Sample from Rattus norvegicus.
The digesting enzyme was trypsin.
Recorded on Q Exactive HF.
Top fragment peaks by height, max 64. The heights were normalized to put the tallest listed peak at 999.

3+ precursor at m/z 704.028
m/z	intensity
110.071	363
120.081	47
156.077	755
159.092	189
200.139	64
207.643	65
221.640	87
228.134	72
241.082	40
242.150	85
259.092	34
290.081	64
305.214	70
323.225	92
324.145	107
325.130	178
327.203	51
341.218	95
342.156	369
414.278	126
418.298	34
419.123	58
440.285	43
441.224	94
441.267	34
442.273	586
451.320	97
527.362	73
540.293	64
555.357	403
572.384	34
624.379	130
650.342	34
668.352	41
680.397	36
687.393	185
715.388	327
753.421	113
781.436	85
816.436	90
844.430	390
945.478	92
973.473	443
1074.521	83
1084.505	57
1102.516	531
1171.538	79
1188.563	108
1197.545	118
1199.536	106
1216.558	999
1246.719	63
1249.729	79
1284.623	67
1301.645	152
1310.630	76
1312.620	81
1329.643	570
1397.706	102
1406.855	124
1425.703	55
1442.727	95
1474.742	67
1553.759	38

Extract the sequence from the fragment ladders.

Charge 3+ and m/z 704.028 put the neutral mass of the precursor at 2109.062 Da.

y ions: C-terminus first, starting mass water plus a proton (19.018):
y1 156.077: +137.059 = H
y2 342.156: +186.079 = W
y3 441.224: +99.068 = V
y4 540.293: +99.069 = V
y5 668.352: +128.059 = Q
y6 781.436: +113.084 = L/I
Delta mass, final y ion to intact peptide (MH+): 1328.63 = a stretch that the mass alone does not identify

b series, reading in from the N-terminus, initial value a proton (1.007):
b1 442.273: +441.266 = H with the terminal +304.21
b2 555.357: +113.084 = L/I
b3 715.388: +160.031 = C(+57.02)
b4 844.430: +129.042 = E
b5 973.473: +129.043 = E
b6 1102.516: +129.043 = E
b7 1216.558: +114.042 = N
b8 1329.643: +113.085 = L/I
b9 1442.727: +113.084 = L/I

Assigned peptide [+304.2071]-HLC[+57.0215]EEENLLQVVWH, theoretical mass 2109.064 Da. Telling L from I takes more than these masses.

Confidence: 99%
Ion assignments:
1216.558	b7
156.077	y1
442.273	b1
1329.643	b8
1102.516	b6
973.473	b5
555.357	b2
844.430	b4
342.156	y2
110.071	imm(H)
715.388	b3
159.092	imm(W)
687.393	a3
1301.645	a8
414.278	a1
1188.563	a7
324.145	y2-H2O
1199.536	b7-NH3
341.218	int(NLL)
1442.727	b9
441.224	y3
945.478	a5
816.436	a4
221.640	b1^2+
242.150	int(LQ)
781.436	y6
1074.521	a6
1312.620	b8-NH3
527.362	a2
228.134	int(NL)
305.214	tag ion
200.139	int(NL-CO)
290.081	int(C[+57.0215]E)
540.293	y4
419.123	int(C[+57.0215]EE)
1084.505	b6-H2O
1425.703	b9-NH3
327.203	int(QVV)
440.285	int(LQVV)
668.352	y5
241.082	int(EE-H2O)
1553.759	b10-NH3
259.092	int(EE)